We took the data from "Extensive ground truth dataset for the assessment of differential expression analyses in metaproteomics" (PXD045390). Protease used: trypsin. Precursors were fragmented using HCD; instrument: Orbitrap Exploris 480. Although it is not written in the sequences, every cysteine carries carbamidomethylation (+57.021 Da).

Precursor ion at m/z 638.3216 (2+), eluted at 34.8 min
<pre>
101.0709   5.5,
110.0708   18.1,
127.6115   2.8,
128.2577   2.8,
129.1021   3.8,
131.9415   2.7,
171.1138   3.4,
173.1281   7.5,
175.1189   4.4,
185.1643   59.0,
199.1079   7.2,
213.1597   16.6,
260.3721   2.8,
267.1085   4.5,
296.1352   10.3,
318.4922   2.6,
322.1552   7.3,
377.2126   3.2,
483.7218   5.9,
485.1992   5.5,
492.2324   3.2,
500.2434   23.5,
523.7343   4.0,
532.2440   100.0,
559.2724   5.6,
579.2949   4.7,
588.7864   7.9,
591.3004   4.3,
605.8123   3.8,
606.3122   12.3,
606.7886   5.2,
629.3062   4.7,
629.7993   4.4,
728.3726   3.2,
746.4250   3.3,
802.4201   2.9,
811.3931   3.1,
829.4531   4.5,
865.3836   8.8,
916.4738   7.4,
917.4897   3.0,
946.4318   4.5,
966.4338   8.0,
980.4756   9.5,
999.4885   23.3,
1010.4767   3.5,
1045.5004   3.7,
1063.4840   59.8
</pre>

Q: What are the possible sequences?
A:
- VIPTGNDKEM(ox)R (99%)

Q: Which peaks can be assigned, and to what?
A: y1 at 175.1189; y2 at 322.1552; y4 at 579.2949; y7 at 865.3836; y8 at 966.4338; y8 2+ at 483.7218; y9 at 1063.4840; y9 2+ at 532.2440; y10 2+ at 588.7864; b2 at 213.1597; y9-CH4SO at 999.4885; y9-CH4SO 2+ at 500.2434; y9-NH3 2+ at 523.7343; a2 at 185.1643; precursor-NH3 2+ at 629.7993; internal PT-CO at 171.1138; internal PT at 199.1079; internal PTGND at 485.1992

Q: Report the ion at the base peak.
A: You are looking at y9 2+ at m/z 532.2440, which corresponds to the last 9 residues (PTGNDKEMR), charge 2+.

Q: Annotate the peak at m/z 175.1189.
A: The ion observed at m/z 175.1189 is y1. It represents the last residue (R), charge 1+.